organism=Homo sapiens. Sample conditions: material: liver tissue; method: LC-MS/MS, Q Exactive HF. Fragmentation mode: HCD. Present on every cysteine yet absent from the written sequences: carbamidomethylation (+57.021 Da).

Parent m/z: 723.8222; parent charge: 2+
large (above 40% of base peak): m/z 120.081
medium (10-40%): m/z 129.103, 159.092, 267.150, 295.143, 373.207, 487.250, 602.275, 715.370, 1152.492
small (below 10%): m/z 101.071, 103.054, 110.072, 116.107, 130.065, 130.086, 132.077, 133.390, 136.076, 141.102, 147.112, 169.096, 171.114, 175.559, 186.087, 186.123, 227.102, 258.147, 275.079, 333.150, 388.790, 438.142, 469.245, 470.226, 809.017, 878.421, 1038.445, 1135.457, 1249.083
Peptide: FFNCYLDNPEK - confident, 99%
Mods: only the fixed ones
Elemental formula: C66H91N15O20S
Monoisotopic mass: 1445.6286 Da
Precursor error: +0.9 ppm
Matched intensity: 84%
Cleavages seen: 8 of 10
Protein's organism: Homo sapiens
Residues the ladder does not order: P9-E10
Fragment assignments: 120.081: imm(F) | 267.150: a2 | 129.103: y1-H2O | 373.207: y3 | 715.370: y6 | 487.250: y4 | 1152.492: y9 | 295.143: b2 | 602.275: y5 | 136.076: imm(Y) | 878.421: y7 | 275.079: NC internal | 1135.457: y9-NH3 | 147.112: y1 | 1038.445: y8 | 227.102: PE internal | 130.086: y1-NH3 | 470.226: y4-NH3 | 469.245: y4-H2O | 438.142: NCY internal | 258.147: y2-H2O